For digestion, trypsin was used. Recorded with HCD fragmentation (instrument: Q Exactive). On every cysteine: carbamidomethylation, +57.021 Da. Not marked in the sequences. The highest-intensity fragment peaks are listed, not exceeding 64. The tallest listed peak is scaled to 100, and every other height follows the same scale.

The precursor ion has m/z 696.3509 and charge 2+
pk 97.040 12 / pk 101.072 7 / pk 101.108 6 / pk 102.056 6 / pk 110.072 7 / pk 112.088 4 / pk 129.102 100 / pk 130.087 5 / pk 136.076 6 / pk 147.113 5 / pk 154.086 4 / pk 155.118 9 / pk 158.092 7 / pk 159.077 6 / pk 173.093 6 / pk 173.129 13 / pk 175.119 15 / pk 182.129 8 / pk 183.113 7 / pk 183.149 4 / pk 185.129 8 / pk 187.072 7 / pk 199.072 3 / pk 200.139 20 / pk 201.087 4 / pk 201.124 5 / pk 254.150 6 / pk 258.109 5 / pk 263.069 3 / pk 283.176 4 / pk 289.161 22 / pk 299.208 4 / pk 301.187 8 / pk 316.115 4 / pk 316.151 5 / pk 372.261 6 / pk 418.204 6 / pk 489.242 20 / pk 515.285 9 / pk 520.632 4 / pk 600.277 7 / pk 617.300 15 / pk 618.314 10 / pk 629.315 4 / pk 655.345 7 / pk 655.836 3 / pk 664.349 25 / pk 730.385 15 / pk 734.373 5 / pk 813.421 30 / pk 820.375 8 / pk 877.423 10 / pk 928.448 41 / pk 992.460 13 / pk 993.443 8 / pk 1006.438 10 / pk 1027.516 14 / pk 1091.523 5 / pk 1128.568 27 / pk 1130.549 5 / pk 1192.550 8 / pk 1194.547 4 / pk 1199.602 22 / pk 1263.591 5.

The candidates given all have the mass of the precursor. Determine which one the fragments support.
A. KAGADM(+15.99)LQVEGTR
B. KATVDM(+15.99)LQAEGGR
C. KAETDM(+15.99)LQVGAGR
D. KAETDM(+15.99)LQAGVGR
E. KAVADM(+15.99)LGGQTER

The answer is KATVDM(+15.99)LQAEGGR, option B. Matches (b and y ions) = 4 for A, 14 for B, 4 for C, 4 for D and 5 for E.

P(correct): 99%
Fragment annotation: 928.448: y9-CH4SO, 813.421: y8-CH4SO, 1128.568: y11-CH4SO, 664.349: precursor-CH4SO++, 289.161: y3, 1199.602: y12-CH4SO, 489.242: y5, 200.139: b2, 175.119: y1, 617.300: y6, 730.385: y7, 1027.516: y10-CH4SO, 992.460: y9, 877.423: y8, 515.285: b5, 182.129: b2-H2O, 301.187: b3, 1192.550: y11, 158.092: y1-NH3, 183.113: b2-NH3, 101.072: Q immonium, 600.277: y6-NH3, 101.108: a1, 418.204: y4, 102.056: E immonium, 258.109: internal AEG, 316.151: internal TVD, 1263.591: y12, 1091.523: y10, 112.088: R-NH3 immonium, 283.176: b3-H2O